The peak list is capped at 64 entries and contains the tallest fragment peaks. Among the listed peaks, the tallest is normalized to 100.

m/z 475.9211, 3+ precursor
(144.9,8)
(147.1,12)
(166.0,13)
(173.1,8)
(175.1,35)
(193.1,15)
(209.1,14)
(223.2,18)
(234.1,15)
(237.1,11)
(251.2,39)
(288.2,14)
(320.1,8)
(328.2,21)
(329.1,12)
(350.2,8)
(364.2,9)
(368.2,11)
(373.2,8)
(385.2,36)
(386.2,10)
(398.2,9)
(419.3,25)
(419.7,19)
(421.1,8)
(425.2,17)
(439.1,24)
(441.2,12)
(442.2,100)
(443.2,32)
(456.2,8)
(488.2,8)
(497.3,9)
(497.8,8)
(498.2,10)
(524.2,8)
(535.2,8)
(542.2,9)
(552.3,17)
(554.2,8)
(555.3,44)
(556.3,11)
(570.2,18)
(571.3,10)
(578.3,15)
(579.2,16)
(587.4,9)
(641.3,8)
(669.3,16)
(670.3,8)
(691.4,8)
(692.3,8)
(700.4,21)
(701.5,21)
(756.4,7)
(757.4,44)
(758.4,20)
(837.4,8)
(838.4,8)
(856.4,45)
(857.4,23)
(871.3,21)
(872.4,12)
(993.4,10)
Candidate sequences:
- N(deam)GFIHVSDLGPLR, 0.98
Mods: deamidation on N1
Molecular formula: C64H100N18O19
Theoretical neutral mass: 1424.7412 Da
Matched intensity: 57%
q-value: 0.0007
Observed mass: 1424.741 Da
Stretches of unproven order: N1-G2
Interpreted peaks:
144.9: a2+ or y2++
173.1: b2+
175.1: y1+
193.1: y3++
288.2: y2+
320.1: b3+
368.2: y3-NH3+
385.2: y3+
386.2: y3+ 13C
425.2: y4-NH3+
442.2: y4+
443.2: y4+ 13C
497.3: y9++
542.2: a5+
552.3: b5-H2O+
554.2: y10++
555.3: y5+
556.3: y5+ 13C
570.2: b5+
669.3: b6+
756.4: b7+
757.4: y7+
758.4: y7+ 13C
838.4: y8-H2O+
856.4: y8+
857.4: y8+ 13C
871.3: b8+
872.4: b8+ 13C
993.4: y9+

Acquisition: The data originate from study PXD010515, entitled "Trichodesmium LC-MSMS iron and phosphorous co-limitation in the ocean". The material is from Trichodesmium erythraeum IMS101. The digesting enzyme was trypsin. Instrument used: Orbitrap Fusion. The fragment scans are low resolution (about ±0.5 m/z).